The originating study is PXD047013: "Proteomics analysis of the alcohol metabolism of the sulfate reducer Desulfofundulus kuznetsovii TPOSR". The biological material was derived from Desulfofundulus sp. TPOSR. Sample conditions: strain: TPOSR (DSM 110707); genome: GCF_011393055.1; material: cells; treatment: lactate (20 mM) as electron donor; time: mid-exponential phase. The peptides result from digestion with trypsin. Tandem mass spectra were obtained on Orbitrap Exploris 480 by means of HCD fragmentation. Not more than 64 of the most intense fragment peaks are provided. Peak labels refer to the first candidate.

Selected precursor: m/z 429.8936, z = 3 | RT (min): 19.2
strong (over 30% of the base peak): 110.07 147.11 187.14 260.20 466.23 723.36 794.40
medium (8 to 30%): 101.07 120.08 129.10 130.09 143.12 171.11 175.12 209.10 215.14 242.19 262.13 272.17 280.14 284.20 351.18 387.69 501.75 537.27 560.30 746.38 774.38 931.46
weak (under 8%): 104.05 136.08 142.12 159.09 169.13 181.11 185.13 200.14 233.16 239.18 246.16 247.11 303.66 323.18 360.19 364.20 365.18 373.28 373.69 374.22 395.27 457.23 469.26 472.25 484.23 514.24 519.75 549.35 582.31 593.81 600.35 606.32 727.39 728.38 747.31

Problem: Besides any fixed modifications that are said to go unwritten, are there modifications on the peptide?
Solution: No, none to report.

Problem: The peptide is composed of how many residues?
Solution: Its length is 11 residues.

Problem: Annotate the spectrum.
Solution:
175.12 y1 +R
246.16 y2 +A
374.22 y3 +Q
560.30 y4 +W
723.36 y5 +Y
794.40 y6 +A
931.46 y7 +H
466.23 y7(2+)
501.75 y8(2+) +A
537.27 y9(2+) +A
593.81 y10(2+) +L
215.14 b2 +TL
728.38 b7
187.14 a2
181.11 int. AH-CO
185.13 int. LA
209.10 int. AH
280.14 int. AAH
351.18 int. AAHA
101.07 imm Q
110.07 imm H
136.08 imm Y
159.09 imm W

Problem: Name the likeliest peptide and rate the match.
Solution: TLAAHAYWQAR [99%]

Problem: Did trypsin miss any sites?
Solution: Missed sites: 0.

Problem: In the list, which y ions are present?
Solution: y1, y2, y3, y4, y5, y6, y7, y8, y9 and y10.

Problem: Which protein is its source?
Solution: Methionine synthase II (Cobalamin-independent) (SAMN02745219_00626, A0A1M6CC59, Desulfofundulus thermosubterraneus), residues 166 to 176.